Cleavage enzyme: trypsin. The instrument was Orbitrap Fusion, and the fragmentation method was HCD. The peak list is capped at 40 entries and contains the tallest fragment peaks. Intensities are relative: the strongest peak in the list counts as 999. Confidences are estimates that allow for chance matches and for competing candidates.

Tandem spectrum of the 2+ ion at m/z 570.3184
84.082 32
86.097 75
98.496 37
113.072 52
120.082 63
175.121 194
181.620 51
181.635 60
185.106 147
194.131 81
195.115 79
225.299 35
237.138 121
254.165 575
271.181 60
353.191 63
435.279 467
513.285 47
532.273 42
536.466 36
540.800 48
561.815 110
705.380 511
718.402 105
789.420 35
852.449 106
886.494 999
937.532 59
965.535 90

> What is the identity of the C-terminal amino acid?
Arginine (R)

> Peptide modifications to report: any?
No, there is none to report.

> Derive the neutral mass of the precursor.
1138.622 Da, from (m/z − 1.00728) × 2.

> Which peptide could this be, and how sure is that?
{"PRPAPADFLR": "99%"}

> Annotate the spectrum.
y8 = 886.494 | b2 = 254.165 | b7 = 705.380 | y3 = 435.279 | y1 = 175.121 | b2-NH3 = 237.138 | p-NH3^2+ = 561.815 | b8 = 852.449 | y6 = 718.402 | b9 = 965.535 | imm. L/I = 86.097 | b7^2+ = 353.191 | imm. F = 120.082 | y2-NH3 = 271.181 | y9-NH3^2+ = 513.285